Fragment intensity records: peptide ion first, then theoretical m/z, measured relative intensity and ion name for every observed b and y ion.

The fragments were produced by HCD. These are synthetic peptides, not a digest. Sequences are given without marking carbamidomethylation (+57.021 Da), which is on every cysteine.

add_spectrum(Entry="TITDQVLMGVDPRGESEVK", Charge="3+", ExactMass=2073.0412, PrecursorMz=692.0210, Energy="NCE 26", ions=[(147.113, 81, "y1"), (215.139, 275, "b2"), (246.181, 68, "y2"), (316.187, 50, "b3"), (451.241, 389, "y8 2+"), (508.754, 21, "y9 2+"), (558.288, 22, "y10 2+"), (559.272, 26, "b5"), (586.799, 138, "y11 2+"), (652.319, 193, "y12 2+"), (658.341, 98, "b6"), (708.861, 358, "y13 2+"), (758.395, 260, "y14 2+"), (822.425, 151, "y15 2+"), (879.938, 217, "y16 2+"), (901.474, 257, "y8"), (902.465, 114, "b8"), (930.462, 1000, "y17 2+"), (1172.591, 54, "y11")])

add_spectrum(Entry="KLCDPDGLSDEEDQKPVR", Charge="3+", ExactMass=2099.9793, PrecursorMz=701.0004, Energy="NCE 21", ions=[(175.119, 76, "y1"), (242.186, 83, "b2"), (314.200, 332, "y5 2+"), (371.240, 250, "y3"), (371.714, 54, "y6 2+"), (402.217, 50, "b3"), (436.235, 99, "y7 2+"), (450.218, 31, "b8 2+"), (500.757, 214, "y8 2+"), (517.244, 459, "b4"), (558.270, 35, "y9 2+"), (601.786, 116, "y10 2+"), (615.769, 32, "b11 2+"), (627.394, 58, "y5"), (680.290, 53, "b12 2+"), (686.839, 347, "y12 2+"), (729.324, 142, "b6"), (742.421, 63, "y6"), (786.345, 76, "b7"), (792.879, 1000, "y14 2+"), (850.392, 104, "y15 2+"), (865.881, 64, "b15 2+"), (871.463, 68, "y7"), (899.429, 78, "b8"), (930.407, 331, "y16 2+"), (963.941, 41, "b17 2+"), (986.461, 33, "b9"), (986.949, 355, "y17 2+"), (1000.506, 81, "y8"), (1101.488, 94, "b10"), (1115.533, 28, "y9"), (1230.531, 41, "b11"), (1474.600, 117, "b13")])

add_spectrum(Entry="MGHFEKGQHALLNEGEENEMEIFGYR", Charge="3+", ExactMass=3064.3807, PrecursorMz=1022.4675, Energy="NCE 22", ions=[(175.119, 87, "y1"), (326.128, 207, "b3"), (395.204, 301, "y3"), (473.197, 127, "b4"), (526.740, 73, "b9 2+"), (542.272, 387, "y4"), (562.259, 326, "b10 2+"), (602.239, 103, "b5"), (618.801, 496, "b11 2+"), (655.356, 157, "y5"), (675.343, 895, "b12 2+"), (730.334, 63, "b6"), (732.364, 563, "b13 2+"), (784.399, 112, "y6"), (796.886, 1000, "b14 2+"), (825.396, 215, "b15 2+"), (858.862, 69, "y14 2+"), (889.918, 424, "b16 2+"), (915.414, 385, "b8"), (915.439, 385, "y7"), (954.439, 520, "b17 2+"), (1007.465, 93, "y17 2+"), (1011.460, 375, "b18 2+"), (1044.482, 129, "y8"), (1052.473, 105, "b9"), (1075.982, 402, "b19 2+"), (1075.994, 402, "y18 2+"), (1123.510, 76, "b10"), (1141.502, 130, "b20 2+"), (1158.525, 202, "y9"), (1168.534, 136, "y20 2+"), (1206.023, 211, "b21 2+"), (1232.582, 121, "y21 2+"), (1236.594, 68, "b11"), (1262.565, 269, "b22 2+"), (1287.567, 193, "y10"), (1336.099, 185, "b23 2+"), (1349.678, 104, "b12"), (1370.637, 150, "y23 2+"), (1446.142, 63, "b25 2+"), (1473.631, 306, "y12"), (1602.674, 179, "y13"), (1716.717, 226, "y14"), (1829.801, 76, "y15")])

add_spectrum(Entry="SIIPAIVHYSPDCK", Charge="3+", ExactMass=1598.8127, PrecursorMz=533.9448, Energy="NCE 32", ions=[(147.113, 102, "y1"), (201.123, 985, "b2"), (260.115, 4, "y4 2+"), (307.143, 723, "y2"), (314.207, 87, "b3"), (422.170, 42, "y3"), (453.692, 149, "y7 2+"), (503.227, 83, "y8 2+"), (519.223, 314, "y4"), (559.769, 106, "y9 2+"), (595.287, 157, "y10 2+"), (606.255, 282, "y5"), (643.814, 1000, "y11 2+"), (700.356, 211, "y12 2+"), (769.319, 246, "y6"), (906.377, 354, "y7"), (1005.446, 173, "y8"), (1118.530, 46, "y9"), (1189.567, 51, "y10"), (1286.620, 14, "y11")])

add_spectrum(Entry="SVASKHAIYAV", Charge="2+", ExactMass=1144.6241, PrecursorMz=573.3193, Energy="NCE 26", ions=[(118.086, 148, "y1"), (187.108, 669, "b2"), (189.123, 357, "y2"), (258.145, 75, "b3"), (341.188, 49, "b7 2+"), (345.177, 63, "b4"), (352.187, 295, "y3"), (397.730, 185, "b8 2+"), (444.751, 65, "y8 2+"), (465.271, 366, "y4"), (479.261, 599, "b9 2+"), (480.269, 409, "y9 2+"), (514.780, 1000, "b10 2+"), (673.367, 84, "y6"), (681.368, 278, "b7"), (794.452, 812, "b8"), (801.462, 64, "y7"), (888.494, 167, "y8"), (957.515, 325, "b9"), (959.531, 535, "y9"), (1028.552, 102, "b10")])

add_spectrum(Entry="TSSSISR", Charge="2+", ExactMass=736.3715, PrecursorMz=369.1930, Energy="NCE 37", ions=[(175.119, 1000, "y1"), (189.087, 111, "b2"), (262.151, 229, "y2"), (375.235, 141, "y3"), (462.267, 288, "y4"), (549.299, 479, "y5"), (636.331, 200, "y6")])

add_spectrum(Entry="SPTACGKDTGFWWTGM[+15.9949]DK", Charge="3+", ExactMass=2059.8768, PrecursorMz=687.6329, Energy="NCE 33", ions=[(147.113, 375, "y1"), (185.092, 367, "b2"), (262.140, 179, "y2"), (286.140, 165, "b3"), (409.175, 168, "y3"), (409.179, 168, "b8 2+"), (466.197, 486, "y4"), (517.208, 67, "b5"), (543.739, 63, "y8 2+"), (567.244, 958, "y5"), (753.324, 1000, "y6"), (798.351, 60, "b14 2+"), (817.351, 76, "b8"), (852.861, 118, "y14 2+"), (918.399, 79, "b9"), (938.903, 123, "y16 2+"), (939.403, 412, "y7"), (975.420, 117, "b10"), (1122.488, 336, "b11"), (1143.493, 59, "y9"), (1244.541, 89, "y10"), (1308.568, 80, "b12"), (1359.567, 101, "y11")])

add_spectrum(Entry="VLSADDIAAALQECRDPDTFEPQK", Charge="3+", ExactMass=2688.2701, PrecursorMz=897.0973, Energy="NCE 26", ions=[(147.113, 69, "y1"), (213.160, 535, "b2"), (300.192, 152, "b3"), (372.224, 451, "y3"), (486.256, 194, "b5"), (501.267, 49, "y4"), (601.283, 78, "b6"), (714.367, 54, "b7"), (749.383, 186, "y6"), (785.404, 75, "b8"), (807.401, 90, "b15 2+"), (825.365, 132, "y13 2+"), (864.410, 70, "y7"), (864.915, 76, "b16 2+"), (881.907, 153, "y14 2+"), (917.425, 162, "y15 2+"), (952.944, 271, "y16 2+"), (961.463, 204, "y8"), (988.463, 602, "y17 2+"), (1045.005, 146, "y18 2+"), (1102.518, 249, "y19 2+"), (1160.031, 229, "y20 2+"), (1195.550, 284, "y21 2+"), (1239.066, 1000, "y22 2+"), (1295.608, 107, "y23 2+"), (1297.663, 158, "b13")])

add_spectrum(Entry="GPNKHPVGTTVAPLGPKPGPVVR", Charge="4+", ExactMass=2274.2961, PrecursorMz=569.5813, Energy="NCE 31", ions=[(155.081, 181, "b2"), (175.119, 173, "y1"), (267.643, 52, "b5 2+"), (312.695, 40, "y6 2+"), (316.169, 177, "b6 2+"), (365.703, 431, "b7 2+"), (372.901, 143, "y11 3+"), (394.214, 70, "b8 2+"), (425.269, 104, "y8 2+"), (444.738, 90, "b9 2+"), (453.780, 106, "y9 2+"), (495.262, 168, "b10 2+"), (510.322, 51, "y10 2+"), (534.278, 302, "b5"), (544.796, 129, "b11 2+"), (558.848, 884, "y11 2+"), (580.315, 255, "b12 2+"), (581.349, 390, "y18 3+"), (594.367, 626, "y12 2+"), (624.383, 430, "y6"), (643.901, 352, "y13 2+"), (694.425, 287, "y14 2+"), (707.748, 136, "y21 3+"), (744.948, 145, "y15 2+"), (773.459, 1000, "y16 2+"), (822.993, 83, "y17 2+"), (1116.689, 143, "y11")])

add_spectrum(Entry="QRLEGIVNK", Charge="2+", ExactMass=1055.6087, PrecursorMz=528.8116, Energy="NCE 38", ions=[(147.113, 490, "y1"), (261.156, 432, "y2"), (285.167, 86, "b2"), (292.661, 9, "b5 2+"), (360.224, 101, "y3"), (398.251, 27, "b3"), (527.294, 184, "b4"), (530.330, 24, "y5"), (584.315, 666, "b5"), (697.399, 1000, "b6"), (772.456, 20, "y7"), (796.468, 381, "b7"), (910.510, 148, "b8")])

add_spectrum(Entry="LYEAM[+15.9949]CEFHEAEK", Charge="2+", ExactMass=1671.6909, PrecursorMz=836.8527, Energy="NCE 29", ions=[(147.113, 309, "y1"), (276.155, 201, "y2"), (277.155, 1000, "b2"), (347.193, 369, "y3"), (406.197, 382, "b3"), (476.235, 402, "y4"), (477.234, 202, "b4"), (525.221, 70, "y8 2+"), (598.739, 188, "y9 2+"), (599.239, 53, "b9 2+"), (613.294, 534, "y5"), (624.270, 61, "b5"), (634.258, 377, "y10 2+"), (698.779, 411, "y11 2+"), (699.279, 139, "b11 2+"), (760.362, 382, "y6"), (763.800, 12, "b12 2+"), (780.311, 451, "y12 2+"), (889.405, 296, "y7"), (913.343, 15, "b7"), (1049.436, 654, "y8"), (1060.411, 12, "b8"), (1196.471, 372, "y9"), (1197.470, 143, "b9"), (1267.508, 463, "y10"), (1326.513, 79, "b10"), (1396.551, 388, "y11"), (1397.550, 172, "b11"), (1526.593, 42, "b12"), (1559.614, 16, "y12")])

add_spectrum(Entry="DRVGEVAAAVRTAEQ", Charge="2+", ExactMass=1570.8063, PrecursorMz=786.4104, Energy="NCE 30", ions=[(147.076, 303, "y1"), (272.135, 53, "b2"), (276.119, 34, "y2"), (448.204, 20, "y4"), (508.280, 40, "y10 2+"), (557.268, 86, "b5"), (562.812, 70, "b11 2+"), (604.305, 34, "y5"), (613.336, 30, "b12 2+"), (656.336, 39, "b6"), (713.376, 353, "b14 2+"), (728.897, 1000, "y14 2+"), (774.410, 34, "y7"), (798.410, 29, "b8"), (845.448, 75, "y8"), (869.448, 48, "b9"), (916.485, 86, "y9"), (968.516, 45, "b10"), (1015.553, 107, "y10"), (1144.596, 25, "y11"), (1201.617, 54, "y12"), (1300.686, 59, "y13")])

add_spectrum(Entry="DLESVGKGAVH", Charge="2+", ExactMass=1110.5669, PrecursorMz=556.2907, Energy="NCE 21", ions=[(156.077, 1000, "y1"), (229.118, 352, "b2"), (255.145, 94, "y2"), (326.182, 17, "y3"), (334.198, 14, "y7 2+"), (358.161, 255, "b3"), (377.714, 220, "y8 2+"), (383.204, 150, "y4"), (442.235, 567, "y9 2+"), (445.193, 139, "b4"), (498.777, 345, "y10 2+"), (511.299, 80, "y5"), (544.261, 81, "b5"), (568.320, 711, "y6"), (601.283, 40, "b6"), (667.389, 174, "y7"), (729.378, 18, "b7"), (754.421, 386, "y8"), (786.399, 15, "b8"), (857.436, 75, "b9"), (883.463, 201, "y9"), (956.505, 495, "b10")])